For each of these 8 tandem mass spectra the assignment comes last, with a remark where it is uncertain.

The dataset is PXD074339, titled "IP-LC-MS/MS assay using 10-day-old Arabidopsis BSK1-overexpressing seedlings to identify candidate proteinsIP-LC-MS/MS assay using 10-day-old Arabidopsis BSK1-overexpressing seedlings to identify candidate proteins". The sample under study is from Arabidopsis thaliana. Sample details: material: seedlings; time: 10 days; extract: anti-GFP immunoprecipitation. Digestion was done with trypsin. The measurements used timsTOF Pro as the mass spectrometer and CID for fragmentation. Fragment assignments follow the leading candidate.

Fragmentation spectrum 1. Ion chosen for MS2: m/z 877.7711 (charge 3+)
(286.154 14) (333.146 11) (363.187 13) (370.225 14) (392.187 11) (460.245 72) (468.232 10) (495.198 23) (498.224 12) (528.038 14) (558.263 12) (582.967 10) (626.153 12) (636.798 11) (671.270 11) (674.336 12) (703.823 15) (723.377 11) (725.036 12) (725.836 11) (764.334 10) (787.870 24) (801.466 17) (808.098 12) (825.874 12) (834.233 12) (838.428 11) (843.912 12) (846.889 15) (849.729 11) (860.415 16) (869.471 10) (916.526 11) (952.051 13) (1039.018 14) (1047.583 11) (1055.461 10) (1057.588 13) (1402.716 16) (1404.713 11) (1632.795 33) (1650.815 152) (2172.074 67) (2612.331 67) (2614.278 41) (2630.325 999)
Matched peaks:
363.187,y3 +SEK
460.245,y4 +P
671.270,b6
2172.074,b18
Interpretation: TSESHEERFTELKEQLQVPSEK (confidence 60%)

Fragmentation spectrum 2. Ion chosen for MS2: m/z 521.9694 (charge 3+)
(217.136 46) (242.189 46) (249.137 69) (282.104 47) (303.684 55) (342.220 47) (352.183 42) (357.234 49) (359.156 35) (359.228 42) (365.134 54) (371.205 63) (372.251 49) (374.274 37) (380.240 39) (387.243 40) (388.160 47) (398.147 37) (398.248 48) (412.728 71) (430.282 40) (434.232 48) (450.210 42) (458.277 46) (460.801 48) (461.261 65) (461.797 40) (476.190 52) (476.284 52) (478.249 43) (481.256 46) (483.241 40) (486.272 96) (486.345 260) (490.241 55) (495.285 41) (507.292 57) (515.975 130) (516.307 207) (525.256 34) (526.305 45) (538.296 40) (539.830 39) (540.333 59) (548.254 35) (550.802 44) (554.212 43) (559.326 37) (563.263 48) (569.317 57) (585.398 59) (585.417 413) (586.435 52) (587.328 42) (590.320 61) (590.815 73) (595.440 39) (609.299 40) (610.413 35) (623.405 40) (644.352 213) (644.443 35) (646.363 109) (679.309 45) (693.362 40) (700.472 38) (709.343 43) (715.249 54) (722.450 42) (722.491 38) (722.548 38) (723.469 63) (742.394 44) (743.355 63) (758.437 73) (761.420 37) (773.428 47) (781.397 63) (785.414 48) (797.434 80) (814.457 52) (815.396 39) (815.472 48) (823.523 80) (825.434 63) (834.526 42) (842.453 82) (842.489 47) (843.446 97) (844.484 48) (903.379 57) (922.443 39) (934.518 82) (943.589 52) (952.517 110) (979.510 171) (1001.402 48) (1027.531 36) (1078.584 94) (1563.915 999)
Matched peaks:
486.345,y4
585.417,y5 +V
722.491,y6 +H
823.523,y7 +T
460.801,y8^2 +P
539.830,y10^2 +TG
357.234,b3 +RIS
486.272,b4 +E
644.352,b6 +TG
371.205,b7^2 +P
842.453,b8 +T
979.510,b9 +H
1078.584,b10 +V
569.317,b5-H2O
825.434,b8-NH3
412.728,b8-H2O^2
481.256,b9-H2O^2
587.328,b11-H2O^2
458.277,a4
814.457,a8
515.975,p-H2O^3
516.307,p-NH3^3
1563.915,p
Interpretation: RISETGPTHVLVVR (confidence 90%)
Elemental formula: C68H118N22O20
Error: -1.9 ppm

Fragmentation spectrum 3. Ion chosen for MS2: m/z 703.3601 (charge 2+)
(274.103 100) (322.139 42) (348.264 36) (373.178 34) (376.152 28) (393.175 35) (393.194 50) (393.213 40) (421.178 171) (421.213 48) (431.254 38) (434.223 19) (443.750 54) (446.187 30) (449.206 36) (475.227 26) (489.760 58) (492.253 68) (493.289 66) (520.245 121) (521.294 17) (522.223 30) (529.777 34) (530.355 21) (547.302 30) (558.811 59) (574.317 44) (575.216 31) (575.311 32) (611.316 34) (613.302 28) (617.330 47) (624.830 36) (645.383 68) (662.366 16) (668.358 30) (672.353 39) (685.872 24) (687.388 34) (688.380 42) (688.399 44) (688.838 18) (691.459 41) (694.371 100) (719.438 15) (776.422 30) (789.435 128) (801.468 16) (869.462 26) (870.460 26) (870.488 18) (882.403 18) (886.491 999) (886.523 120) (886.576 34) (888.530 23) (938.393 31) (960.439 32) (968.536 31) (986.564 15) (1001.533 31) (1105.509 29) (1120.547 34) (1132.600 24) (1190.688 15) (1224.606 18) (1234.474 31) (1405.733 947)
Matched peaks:
688.380,y5
789.435,y6 +T
886.491,y7 +P
443.750,y7^2
493.289,y8^2 +V
1132.600,y9 +F
274.103,b3 +ASD
421.178,b4 +F
520.245,b5 +V
869.462,y7-NH3
968.536,y8-NH3
492.253,a5
694.371,p-H2O^2
449.206,int SDFV
870.460,y7-NH3+i
Interpretation: ASDFVPTKEQQR (confidence 90%)
Elemental formula: C60H96N18O21
Error: +4.2 ppm

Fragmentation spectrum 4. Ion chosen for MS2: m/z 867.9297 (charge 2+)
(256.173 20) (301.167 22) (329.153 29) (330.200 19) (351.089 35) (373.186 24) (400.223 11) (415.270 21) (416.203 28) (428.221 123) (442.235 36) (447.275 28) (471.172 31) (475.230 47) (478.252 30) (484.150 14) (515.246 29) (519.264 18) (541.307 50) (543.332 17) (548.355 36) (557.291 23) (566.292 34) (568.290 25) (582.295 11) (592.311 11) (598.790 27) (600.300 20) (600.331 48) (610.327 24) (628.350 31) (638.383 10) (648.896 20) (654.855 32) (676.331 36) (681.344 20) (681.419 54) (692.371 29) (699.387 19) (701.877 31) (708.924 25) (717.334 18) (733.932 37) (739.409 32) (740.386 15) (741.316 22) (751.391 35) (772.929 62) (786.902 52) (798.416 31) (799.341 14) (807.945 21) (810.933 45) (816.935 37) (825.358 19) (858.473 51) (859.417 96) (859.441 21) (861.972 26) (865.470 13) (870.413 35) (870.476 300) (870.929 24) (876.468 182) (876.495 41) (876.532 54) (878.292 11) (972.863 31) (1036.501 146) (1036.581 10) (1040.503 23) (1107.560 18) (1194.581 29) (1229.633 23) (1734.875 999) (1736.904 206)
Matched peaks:
692.371,y5
876.468,y7 +PS
1036.501,y8 +C(+57.02)
1194.581,y10 +SA
329.153,b4
428.221,b5 +V
541.307,b6 +L
699.387,b8 +SA
859.441,y7-NH3
610.327,b7-H2O
400.223,a5
859.417,p-NH3^2
1734.875,p
Interpretation: AADAVLSAC(+57.02)PSPYEKR (confidence 90%)
Elemental formula: C74H119N21O25S
Error: +2.4 ppm

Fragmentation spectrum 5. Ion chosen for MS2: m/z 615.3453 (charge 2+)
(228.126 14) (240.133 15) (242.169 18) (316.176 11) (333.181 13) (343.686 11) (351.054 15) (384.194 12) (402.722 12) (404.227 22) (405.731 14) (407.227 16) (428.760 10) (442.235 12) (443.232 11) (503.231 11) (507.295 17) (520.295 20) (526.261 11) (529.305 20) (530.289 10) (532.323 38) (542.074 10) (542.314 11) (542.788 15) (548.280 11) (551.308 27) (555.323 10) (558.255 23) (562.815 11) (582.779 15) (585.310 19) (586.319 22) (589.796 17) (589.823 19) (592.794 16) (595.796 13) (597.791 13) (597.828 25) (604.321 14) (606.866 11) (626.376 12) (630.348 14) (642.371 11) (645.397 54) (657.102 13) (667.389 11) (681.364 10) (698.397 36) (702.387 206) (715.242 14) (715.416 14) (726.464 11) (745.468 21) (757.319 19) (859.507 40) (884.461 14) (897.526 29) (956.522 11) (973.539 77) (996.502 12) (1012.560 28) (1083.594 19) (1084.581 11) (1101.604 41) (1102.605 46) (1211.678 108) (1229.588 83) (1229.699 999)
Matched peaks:
333.181,y3 +DAK
404.227,y4 +A
532.323,y5 +K
645.397,y6 +L
859.507,y8 +DV
973.539,y9 +N
1101.604,y10 +Q
551.308,y10^2
585.310,b5
698.397,b6 +L
897.526,b8 +KA
1012.560,b9 +D
1083.594,b10 +A
726.464,y7-H2O
956.522,y9-NH3
1084.581,y10-NH3
542.788,y10-NH3^2
240.133,b2-NH3
681.364,b6-NH3
1229.699,p
1102.605,y10+i
Interpretation: KQNDVLKADAK (confidence 90%)
Elemental formula: C52H92N16O18
Error: -1.2 ppm

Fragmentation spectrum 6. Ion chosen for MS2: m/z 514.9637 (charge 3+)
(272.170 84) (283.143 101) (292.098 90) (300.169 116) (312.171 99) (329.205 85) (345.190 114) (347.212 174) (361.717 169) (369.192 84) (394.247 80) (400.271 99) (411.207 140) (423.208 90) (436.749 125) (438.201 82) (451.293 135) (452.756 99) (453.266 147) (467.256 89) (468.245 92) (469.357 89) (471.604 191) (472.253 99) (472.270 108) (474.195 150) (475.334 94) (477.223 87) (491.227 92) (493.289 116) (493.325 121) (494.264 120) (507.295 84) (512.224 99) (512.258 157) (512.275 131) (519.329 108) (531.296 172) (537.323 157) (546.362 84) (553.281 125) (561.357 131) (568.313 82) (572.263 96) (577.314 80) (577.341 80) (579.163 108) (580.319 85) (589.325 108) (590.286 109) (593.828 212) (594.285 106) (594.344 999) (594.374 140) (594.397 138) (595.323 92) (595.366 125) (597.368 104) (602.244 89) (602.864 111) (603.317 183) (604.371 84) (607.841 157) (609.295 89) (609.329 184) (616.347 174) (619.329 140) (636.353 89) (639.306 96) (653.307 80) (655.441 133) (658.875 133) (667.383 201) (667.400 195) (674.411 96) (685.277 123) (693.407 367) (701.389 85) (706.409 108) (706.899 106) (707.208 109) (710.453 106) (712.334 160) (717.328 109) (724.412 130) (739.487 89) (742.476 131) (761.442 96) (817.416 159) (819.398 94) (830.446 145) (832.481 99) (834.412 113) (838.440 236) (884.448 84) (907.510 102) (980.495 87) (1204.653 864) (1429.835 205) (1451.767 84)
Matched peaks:
537.323,y4
594.344,y5 +G
693.407,y6 +V
347.212,y6^2
1204.653,y11
1429.835,y13 +PK
577.314,y5-NH3
452.756,y8-H2O^2
593.828,y11-H2O^2
706.409,y13-H2O^2
706.899,y13-NH3^2
832.481,b8-H2O
283.143,int PQG
411.207,int PQGQ
636.353,int PKPQGQ
Interpretation: LPKPQGQTVGSFRK (confidence 90%)
Elemental formula: C69H115N21O19
Error: +0.9 ppm

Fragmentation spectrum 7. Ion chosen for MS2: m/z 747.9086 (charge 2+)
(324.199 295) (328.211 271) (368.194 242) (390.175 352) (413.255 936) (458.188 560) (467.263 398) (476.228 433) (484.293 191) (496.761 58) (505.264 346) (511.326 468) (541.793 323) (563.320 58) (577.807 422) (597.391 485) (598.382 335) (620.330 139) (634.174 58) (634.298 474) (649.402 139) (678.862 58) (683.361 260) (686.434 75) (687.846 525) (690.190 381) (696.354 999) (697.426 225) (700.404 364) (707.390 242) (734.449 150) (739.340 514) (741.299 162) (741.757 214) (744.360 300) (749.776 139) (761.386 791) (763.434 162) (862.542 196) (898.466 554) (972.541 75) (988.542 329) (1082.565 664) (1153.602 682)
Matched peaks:
761.386,y6
1082.565,y9 +AIH
541.793,y9^2
1153.602,y10 +A
413.255,b4
484.293,b5 +A
734.449,b7 +IH
862.542,b8 +K
744.360,y6-NH3
324.199,b3-H2O
467.263,b5-NH3
Interpretation: NKVAAIHKEAEER (confidence 90%)
Elemental formula: C63H107N21O21
Error: +5.1 ppm

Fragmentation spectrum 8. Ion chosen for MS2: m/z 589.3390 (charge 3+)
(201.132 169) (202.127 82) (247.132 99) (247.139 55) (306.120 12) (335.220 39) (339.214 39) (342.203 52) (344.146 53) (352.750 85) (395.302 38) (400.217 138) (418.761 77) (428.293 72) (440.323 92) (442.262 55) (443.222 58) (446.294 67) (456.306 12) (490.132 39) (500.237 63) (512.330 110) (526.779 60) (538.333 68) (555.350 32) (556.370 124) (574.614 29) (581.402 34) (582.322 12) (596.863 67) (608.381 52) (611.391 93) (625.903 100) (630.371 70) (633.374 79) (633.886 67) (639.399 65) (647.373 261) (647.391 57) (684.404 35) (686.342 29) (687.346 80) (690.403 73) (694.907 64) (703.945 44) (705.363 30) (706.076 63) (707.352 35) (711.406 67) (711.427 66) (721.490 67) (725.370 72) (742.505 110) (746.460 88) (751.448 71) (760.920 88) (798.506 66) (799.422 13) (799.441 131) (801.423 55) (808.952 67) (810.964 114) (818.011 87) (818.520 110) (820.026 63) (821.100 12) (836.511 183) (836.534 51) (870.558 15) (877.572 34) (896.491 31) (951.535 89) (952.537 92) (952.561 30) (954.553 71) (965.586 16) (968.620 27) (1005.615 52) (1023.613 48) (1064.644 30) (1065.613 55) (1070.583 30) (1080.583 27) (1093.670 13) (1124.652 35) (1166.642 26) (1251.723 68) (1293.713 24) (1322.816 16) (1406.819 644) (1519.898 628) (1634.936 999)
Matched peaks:
247.132,y2 +DI
870.558,y7
555.350,b5
684.404,b6 +E
799.422,b7 +D
400.217,b7^2
896.491,b8 +P
1293.713,b11 +QRL
647.373,b11^2
1406.819,b12 +L
1519.898,b13 +L
1634.936,b14 +D
342.203,y3-H2O
1065.613,y9-NH3
538.333,b5-NH3
582.322,b10-NH3^2
694.907,b12-H2O^2
751.448,b13-H2O^2
808.952,b14-H2O^2
443.222,int DVVE
Interpretation: IKDVVEDPQRLLLDI (confidence 95%)
Elemental formula: C79H136N20O25
Error: -1.9 ppm